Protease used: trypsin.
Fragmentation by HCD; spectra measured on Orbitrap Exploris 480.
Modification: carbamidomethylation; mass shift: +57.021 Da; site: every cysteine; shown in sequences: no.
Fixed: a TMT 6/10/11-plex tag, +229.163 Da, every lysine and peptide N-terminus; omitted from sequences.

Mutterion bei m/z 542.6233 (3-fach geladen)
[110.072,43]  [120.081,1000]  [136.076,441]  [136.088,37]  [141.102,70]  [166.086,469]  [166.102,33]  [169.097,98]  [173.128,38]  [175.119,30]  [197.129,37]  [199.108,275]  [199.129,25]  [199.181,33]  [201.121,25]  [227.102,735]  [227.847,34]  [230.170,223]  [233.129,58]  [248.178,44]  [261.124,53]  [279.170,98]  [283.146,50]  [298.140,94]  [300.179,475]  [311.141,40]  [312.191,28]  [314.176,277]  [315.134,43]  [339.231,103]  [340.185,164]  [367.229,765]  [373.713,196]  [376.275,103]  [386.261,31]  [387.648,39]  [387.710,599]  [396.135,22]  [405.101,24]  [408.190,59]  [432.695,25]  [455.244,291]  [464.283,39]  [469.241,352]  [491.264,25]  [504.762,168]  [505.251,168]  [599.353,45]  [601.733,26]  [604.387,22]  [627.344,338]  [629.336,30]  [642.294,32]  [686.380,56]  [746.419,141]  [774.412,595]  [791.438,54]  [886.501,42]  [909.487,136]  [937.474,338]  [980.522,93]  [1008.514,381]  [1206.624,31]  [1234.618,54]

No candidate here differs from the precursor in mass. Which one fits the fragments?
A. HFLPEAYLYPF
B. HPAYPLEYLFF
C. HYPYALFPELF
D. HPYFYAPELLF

Answer: D
b and y ion matches: 2 for A, 3 for B, 5 for C and 13 for D.

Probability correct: 99%
Explained peaks: Imm-H (110.072) | Imm-F (120.081) | Imm-Y (136.076) | internal AP-CO (141.102) | y_1+ (166.086) | internal AP (169.097) | internal PE-CO (199.108) | internal PE (227.102) | tag ion (230.170) | internal PY-CO (233.129) | internal PY (261.124) | y_2+ (279.170) | internal YF-CO (283.146) | internal APE (298.140) | internal YF (311.141) | b_3++ (314.176) | a_1+ (339.231) | internal PEL (340.185) | b_1+ (367.229) | b_4++ (387.710) | internal PYF (408.190) | b_2+ (464.283) | b_5++ (469.241) | b_6++ (504.762) | a_3+ (599.353) | b_3+ (627.344) | internal PYFYA (642.294) | a_4+ (746.419) | b_4+ (774.412) | a_5+ (909.487) | b_5+ (937.474) | a_6+ (980.522) | b_6+ (1008.514) | b_8+ (1234.618)